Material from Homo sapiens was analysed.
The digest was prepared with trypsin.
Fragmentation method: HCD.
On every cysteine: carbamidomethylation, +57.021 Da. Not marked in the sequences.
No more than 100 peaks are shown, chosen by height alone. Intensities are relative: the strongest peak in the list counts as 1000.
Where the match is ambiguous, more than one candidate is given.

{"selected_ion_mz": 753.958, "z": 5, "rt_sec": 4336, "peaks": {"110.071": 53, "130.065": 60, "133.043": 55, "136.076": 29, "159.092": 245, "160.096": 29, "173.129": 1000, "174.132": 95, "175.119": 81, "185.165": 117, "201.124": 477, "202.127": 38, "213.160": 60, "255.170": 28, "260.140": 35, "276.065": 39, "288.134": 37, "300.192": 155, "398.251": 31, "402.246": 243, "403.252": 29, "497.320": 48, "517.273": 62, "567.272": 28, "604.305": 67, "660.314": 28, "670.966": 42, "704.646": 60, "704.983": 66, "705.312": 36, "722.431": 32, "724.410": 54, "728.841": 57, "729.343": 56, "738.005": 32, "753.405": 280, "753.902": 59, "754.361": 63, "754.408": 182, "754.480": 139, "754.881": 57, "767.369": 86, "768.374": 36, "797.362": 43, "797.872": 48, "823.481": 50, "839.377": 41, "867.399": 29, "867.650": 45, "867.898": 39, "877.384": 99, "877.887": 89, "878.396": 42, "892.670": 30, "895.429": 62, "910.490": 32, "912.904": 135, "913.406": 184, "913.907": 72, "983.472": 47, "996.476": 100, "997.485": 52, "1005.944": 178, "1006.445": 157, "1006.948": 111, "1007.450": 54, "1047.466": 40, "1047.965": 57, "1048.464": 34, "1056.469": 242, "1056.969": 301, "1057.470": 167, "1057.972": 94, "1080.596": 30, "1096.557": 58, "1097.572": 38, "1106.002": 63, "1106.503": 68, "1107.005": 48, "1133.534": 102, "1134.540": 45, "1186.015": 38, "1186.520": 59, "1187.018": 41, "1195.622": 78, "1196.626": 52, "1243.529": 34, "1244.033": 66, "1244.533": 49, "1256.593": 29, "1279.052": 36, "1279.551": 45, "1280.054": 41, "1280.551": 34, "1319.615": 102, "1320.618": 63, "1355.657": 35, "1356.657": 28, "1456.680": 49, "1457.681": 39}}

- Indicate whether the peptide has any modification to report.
  Yes; deamidation on N27.

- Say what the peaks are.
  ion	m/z
immonium H	110.071
immonium C(cam)	133.043
immonium Y	136.076
immonium W	159.092
immonium W M+1	160.096
a2	173.129
a2 M+1	174.132
y1	175.119
internal-LV-CO	185.165
b2	201.124
b2 M+1	202.127
internal-LV	213.160
internal-TW-CO	260.140
internal-DC	276.065
internal-TW	288.134
b3	300.192
internal-LQR	398.251
y3	402.246
y3 M+1	403.252
internal-VLQR	497.320
y4	517.273
y9++	567.272
y5	604.305
y10++	660.314
y15+++	670.966
y16+++	704.646
y16+++ M+1	704.983
y16+++ M+2	705.312
y11++	728.841
y11++ M+1	729.343
y6	767.369
y6 M+1	768.374
y13++	877.384
y13++ M+1	877.887
y7	895.429
y14++	912.904
y14++ M+1	913.406
y14++ M+2	913.907
y8	996.476
y8 M+1	997.485
y15++	1005.944
y15++ M+1	1006.445
y15++ M+2	1006.948
y15++ M+3	1007.450
y16-H2O++	1047.466
y16-H2O++ M+1	1047.965
y16-H2O++ M+2	1048.464
y16++	1056.469
y16++ M+1	1056.969
y16++ M+2	1057.470
y16++ M+3	1057.972
y17++	1106.002
y17++ M+1	1106.503
y17++ M+2	1107.005
y9	1133.534
y9 M+1	1134.540
y18++	1186.015
y18++ M+1	1186.520
y18++ M+2	1187.018
y19++	1243.529
y19++ M+1	1244.033
y19++ M+2	1244.533
y20++	1279.052
y20++ M+1	1279.551
y20++ M+2	1280.054
y20++ M+3	1280.551
y10	1319.615
y10 M+1	1320.618
y11	1456.680
y11 M+1	1457.681

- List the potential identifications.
  SLVLQRPQTWADCVTWACHHWHTQYSN[Deamidated]NIR - confident, 98%